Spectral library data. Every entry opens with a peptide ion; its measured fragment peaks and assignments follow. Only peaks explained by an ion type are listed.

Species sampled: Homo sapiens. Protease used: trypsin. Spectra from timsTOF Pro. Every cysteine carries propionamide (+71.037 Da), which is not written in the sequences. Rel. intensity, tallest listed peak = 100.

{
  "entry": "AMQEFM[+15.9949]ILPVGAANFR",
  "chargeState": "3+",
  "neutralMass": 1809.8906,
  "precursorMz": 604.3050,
  "mz_values": [254.148, 331.146, 408.195, 416.226, 436.232, 460.191, 507.275, 552.213, 561.267, 607.254, 618.303, 635.324, 734.392, 754.286, 814.408, 831.447, 867.385, 944.538, 1057.619],
  "intensity_values": [4, 6, 4, 7, 3, 4, 3, 12, 14, 7, 9, 37, 22, 16, 4, 100, 9, 7, 5],
  "ion": ["internal-PVG", "b3", "internal-FM[+15.9949]I", "y8++", "y3", "b4", "y4", "internal-QEFM[+15.9949]", "y5-NH3", "b5", "y6-NH3", "y6", "y7", "b6", "y8-NH3", "y8", "b7", "y9", "y10"]
}
Certainty: 99%

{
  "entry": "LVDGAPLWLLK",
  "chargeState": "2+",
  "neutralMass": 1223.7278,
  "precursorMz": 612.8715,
  "mz_values": [272.125, 343.164, 373.283, 397.224, 510.309, 559.359, 623.391, 648.360, 666.380, 672.440, 769.499, 840.542, 852.465, 897.554, 1012.582, 1111.645, 1112.652],
  "intensity_values": [5, 4, 7, 10, 12, 13, 9, 3, 2, 2, 52, 2, 3, 26, 100, 10, 10],
  "ion": ["internal-VDG", "internal-VDGA", "y3", "internal-PLW", "internal-PLWL", "y4", "internal-PLWLL", "b7-H2O", "b7", "y5", "y6", "y7", "b8", "y8", "y9", "y10", "y10 13C"]
}
Certainty: 99%